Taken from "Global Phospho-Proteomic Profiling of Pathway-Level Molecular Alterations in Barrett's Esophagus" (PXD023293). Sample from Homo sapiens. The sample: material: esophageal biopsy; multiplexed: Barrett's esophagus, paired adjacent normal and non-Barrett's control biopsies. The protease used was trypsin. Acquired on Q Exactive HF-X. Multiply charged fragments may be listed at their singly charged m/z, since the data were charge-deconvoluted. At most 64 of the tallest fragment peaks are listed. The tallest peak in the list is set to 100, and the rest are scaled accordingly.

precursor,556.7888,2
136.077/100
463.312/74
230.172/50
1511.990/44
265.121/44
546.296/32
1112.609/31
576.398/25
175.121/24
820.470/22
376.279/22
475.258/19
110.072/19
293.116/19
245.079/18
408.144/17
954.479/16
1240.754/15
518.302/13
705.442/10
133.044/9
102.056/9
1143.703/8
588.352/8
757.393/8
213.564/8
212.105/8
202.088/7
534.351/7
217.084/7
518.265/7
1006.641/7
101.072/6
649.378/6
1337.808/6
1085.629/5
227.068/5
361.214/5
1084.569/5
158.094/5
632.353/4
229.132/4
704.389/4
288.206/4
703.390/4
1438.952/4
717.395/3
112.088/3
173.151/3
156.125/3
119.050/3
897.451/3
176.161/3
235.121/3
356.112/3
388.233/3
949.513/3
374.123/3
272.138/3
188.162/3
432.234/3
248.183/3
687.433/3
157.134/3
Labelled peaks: 102.056 immonium E; 136.077 immonium Y; 217.084 ED-CO internal; 227.068 ED-H2O internal; 230.172 intact tag; 245.079 ED internal; 265.121 a2; 293.116 b2; 356.112 EDE-H2O internal; 374.123 EDE internal; 376.279 y1; 408.144 b3; 463.312 y2; 475.258 y6++; 576.398 y3; 687.433 y4-H2O; 705.442 y4; 820.470 y5; 949.513 y6
Shortlist:
1) YEDEISK(+229.16), 0.99
Mods: a TMT 6/10/11-plex tag on K7; Chemical formula: C46[13C]4H78N9[15N]O18; Theoretical neutral mass: 1111.5600 Da; Mass error: +2.7 ppm; Intensity explained: 55%; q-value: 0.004